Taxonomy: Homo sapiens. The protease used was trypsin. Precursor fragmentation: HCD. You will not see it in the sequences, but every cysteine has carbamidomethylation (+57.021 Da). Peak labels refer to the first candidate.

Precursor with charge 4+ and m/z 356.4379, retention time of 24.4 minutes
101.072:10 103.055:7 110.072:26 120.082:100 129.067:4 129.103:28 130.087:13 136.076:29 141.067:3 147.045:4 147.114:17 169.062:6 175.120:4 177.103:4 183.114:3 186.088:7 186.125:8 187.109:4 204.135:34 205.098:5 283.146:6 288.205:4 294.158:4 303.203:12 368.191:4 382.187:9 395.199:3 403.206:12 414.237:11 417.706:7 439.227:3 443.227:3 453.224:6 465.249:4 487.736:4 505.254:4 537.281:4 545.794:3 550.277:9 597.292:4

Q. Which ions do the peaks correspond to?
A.
101.072	imm(Q)
110.072	imm(H)
120.082	imm(F)
129.103	y_1-H2O
130.087	y_1-NH3
147.114	y_1
177.103	a_2
186.088	int(GQ)
186.125	y_2-H2O
187.109	y_2-NH3
204.135	y_2
205.098	b_2
294.158	int(GVH)
303.203	y_3
382.187	b_7++
414.237	y_4-NH3
417.706	b_8++
453.224	b_9++
487.736	b_10-H2O++
537.281	y_11-NH3++
545.794	y_11++

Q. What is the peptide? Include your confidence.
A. FGQGVHHAASQVGK 98%

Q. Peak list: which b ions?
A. b2, b7, b8 and b9.

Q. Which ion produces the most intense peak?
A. m/z: 120.082 | Ion: imm(F) | Description: the immonium ion of phenylalanine

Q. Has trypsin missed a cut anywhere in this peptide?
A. There are none.

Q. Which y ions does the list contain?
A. y1, y2, y3 and y11.